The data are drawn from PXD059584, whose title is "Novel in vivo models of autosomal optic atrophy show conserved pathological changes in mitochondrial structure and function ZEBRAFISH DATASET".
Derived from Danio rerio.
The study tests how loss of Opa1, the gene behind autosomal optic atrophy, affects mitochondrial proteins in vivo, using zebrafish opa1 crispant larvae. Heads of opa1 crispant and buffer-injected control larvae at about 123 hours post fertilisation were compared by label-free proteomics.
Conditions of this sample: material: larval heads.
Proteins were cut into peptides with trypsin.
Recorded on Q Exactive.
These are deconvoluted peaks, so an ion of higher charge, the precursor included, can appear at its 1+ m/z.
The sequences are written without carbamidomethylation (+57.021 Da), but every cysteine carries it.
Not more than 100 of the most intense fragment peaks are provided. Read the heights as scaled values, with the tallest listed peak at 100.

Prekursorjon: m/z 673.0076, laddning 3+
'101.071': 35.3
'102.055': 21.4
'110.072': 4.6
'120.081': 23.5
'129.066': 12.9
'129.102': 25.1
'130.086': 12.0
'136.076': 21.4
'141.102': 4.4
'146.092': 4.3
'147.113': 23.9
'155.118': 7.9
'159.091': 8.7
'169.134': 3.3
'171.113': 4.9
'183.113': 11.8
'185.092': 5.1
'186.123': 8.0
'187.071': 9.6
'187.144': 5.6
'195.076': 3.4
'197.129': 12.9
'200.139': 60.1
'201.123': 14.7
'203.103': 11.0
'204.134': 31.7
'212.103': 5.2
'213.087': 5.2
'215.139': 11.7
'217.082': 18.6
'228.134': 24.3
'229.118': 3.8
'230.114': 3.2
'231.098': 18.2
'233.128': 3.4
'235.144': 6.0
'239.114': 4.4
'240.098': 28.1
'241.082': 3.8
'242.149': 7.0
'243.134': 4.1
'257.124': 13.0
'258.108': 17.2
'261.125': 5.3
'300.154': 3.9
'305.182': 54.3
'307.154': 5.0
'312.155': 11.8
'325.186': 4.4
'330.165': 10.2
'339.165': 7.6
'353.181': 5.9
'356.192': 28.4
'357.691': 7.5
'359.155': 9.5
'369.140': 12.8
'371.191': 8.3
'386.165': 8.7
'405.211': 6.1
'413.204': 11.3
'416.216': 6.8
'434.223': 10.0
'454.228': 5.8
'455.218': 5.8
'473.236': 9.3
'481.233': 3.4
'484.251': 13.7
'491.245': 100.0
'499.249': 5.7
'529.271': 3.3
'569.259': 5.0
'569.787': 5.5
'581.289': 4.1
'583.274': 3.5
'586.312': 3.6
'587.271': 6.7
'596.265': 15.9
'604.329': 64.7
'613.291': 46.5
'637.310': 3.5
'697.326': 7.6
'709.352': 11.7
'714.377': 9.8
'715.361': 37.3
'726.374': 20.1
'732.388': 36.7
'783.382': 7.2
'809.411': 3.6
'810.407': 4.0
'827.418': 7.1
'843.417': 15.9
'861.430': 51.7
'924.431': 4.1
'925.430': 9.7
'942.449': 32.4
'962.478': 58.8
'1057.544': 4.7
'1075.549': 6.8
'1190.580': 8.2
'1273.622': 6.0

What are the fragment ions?
y1 +K (147.11); y2 +G (204.13); y3 +T (305.18); y4 +E (434.22); y5 +G (491.25); y6 +L (604.33); y7 +Q (732.39); y8 +E (861.43); y9 +T (962.48); y11 +DL (1190.58); b2 +NL (228.13); b3 +Q (356.19); b4 +Q (484.25); b5 +E (613.29); b6 +I (726.37); b7 +T (827.42); b8 +D (942.45); y1-H2O (129.10); y1-NH3 (130.09); y2-H2O (186.12); y4-H2O (416.22); y5-H2O (473.24); y7-H2O (714.38); y7-NH3 (715.36); y7-H2O^2+ (357.69); y8-H2O (843.42); y10-H2O (1057.54); y12-H2O (1273.62); y12-H2O^2+ (637.31); b3-NH3 (339.17); b5-NH3 (596.27); b6-NH3 (709.35); b7-H2O (809.41); b8-NH3 (925.43); a2 (200.14); LG internal (171.11); GE internal (187.07); IT-CO internal (187.14); IT-H2O internal (197.13); DL-CO internal (201.12); TE-CO internal (203.10); TE-H2O internal (213.09); IT internal (215.14); TD internal (217.08); DL internal (229.12); QE-CO internal (230.11); TE internal (231.10); QE-H2O internal (240.10); LQ internal (242.15); EI internal (243.13); QQ internal (257.12); QE internal (258.11); LGE internal (300.15); ITD-H2O internal (312.16); ITD internal (330.17); QEI-H2O internal (353.18); TEQ internal (359.16); QEI internal (371.19); QQE internal (386.17); LQQE internal (499.25); imm(Q) (101.07); imm(E) (102.06)

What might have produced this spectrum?
NLQQEITDLTEQLGETGK (prob. 0.99)

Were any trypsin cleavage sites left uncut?
Zero missed sites.